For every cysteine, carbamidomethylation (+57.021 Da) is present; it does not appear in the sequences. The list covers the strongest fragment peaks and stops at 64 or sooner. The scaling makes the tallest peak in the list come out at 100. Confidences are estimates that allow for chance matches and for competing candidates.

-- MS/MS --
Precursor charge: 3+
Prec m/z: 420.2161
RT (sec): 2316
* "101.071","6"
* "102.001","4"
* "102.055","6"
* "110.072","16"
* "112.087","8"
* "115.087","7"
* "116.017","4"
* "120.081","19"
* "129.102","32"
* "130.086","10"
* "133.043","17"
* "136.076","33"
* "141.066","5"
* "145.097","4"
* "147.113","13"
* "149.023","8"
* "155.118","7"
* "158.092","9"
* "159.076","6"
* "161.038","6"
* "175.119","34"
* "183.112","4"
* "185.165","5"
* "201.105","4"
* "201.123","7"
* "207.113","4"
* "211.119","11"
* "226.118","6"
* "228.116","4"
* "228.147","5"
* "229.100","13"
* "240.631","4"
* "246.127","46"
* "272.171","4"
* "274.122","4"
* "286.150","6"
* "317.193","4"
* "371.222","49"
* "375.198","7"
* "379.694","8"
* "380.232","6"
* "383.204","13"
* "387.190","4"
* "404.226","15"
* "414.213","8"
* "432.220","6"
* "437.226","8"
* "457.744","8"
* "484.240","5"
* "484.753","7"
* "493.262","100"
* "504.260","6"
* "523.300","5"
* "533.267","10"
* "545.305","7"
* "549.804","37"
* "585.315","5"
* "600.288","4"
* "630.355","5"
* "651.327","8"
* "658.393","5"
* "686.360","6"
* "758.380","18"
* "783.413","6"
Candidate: CLARPQESAAR, probability 0.99
Chemical formula: C50H87N19O17S | Monoisotopic mass: 1257.6248 Da | Cleavages seen: 8 of 10 | From protein: Transcription cofactor vestigial-like protein 1 (VGLL1, Q99990) | Protein's organism: Homo sapiens
Labelled peaks: y1 175.119 | y3 317.193 | y4 404.226 | y5 533.267 | y7 758.380 | y7^2 379.694 | y8^2 457.744 | y9^2 493.262 | y10^2 549.804 | b2 274.122 | y1-17 158.092 | y2-18 228.147 | y9-17^2 484.753 | a1 133.043 | a2 246.127 | prec-18^3 414.213 | int SA-18 141.066 | int SA 159.076 | int PQ 226.118 | immonium Q 101.071 | immonium E 102.055 | immonium R-17 112.087

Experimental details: The sample was taken from Homo sapiens. Sample conditions: material: cell line; strain: SNU119. Proteins were cut into peptides with trypsin. Fragmentation type: HCD.